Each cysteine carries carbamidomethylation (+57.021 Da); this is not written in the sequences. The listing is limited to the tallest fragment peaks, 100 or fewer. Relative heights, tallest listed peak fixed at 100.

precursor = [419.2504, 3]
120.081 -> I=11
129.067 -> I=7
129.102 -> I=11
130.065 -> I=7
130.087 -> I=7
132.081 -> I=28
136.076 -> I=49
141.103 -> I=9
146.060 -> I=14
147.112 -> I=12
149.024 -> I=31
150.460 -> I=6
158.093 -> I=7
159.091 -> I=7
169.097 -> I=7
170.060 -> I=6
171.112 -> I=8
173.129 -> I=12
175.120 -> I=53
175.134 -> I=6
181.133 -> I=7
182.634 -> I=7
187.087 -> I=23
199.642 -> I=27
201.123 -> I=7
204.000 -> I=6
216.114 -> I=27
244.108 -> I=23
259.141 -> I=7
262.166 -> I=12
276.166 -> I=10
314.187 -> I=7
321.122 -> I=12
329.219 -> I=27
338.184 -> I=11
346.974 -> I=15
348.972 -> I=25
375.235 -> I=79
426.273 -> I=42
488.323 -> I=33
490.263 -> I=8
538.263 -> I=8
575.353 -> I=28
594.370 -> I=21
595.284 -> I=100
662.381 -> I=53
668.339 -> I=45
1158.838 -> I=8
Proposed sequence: KVTPPASSIVTR
Match confidence: confident
Chemical formula: C55H98N16O17 | Error: -0.2 ppm | Intensity explained: 38% | Cleavages seen: 9 of 11 | Protein: Histone deacetylase 6 isoform X1 (LOC113502051, A0A7E5WEV6) | Location: 18-29 | Observed mass: 1254.729 Da
Ion assignments: {"y1-NH3": 158.093, "y1": 175.120, "y2-NH3": 259.141, "b5²⁺": 262.166, "y2": 276.166, "b3": 329.219, "y3": 375.235, "b4": 426.273, "y4": 488.323, "y5": 575.353, "b6": 594.370, "y6": 662.381}

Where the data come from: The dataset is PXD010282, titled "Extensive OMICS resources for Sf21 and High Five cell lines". Species in the dataset: Spodoptera frugiperda and Trichoplusia ni. The sample: strain: High Five; material: cells; extract: tryptic peptides, high pH reversed-phase prefractionated; method: MaxQuant Andromeda peak list, HCD FTMS. The peptides come from proteins digested with trypsin. These are deconvoluted peaks, so an ion of higher charge, the precursor included, can appear at its 1+ m/z.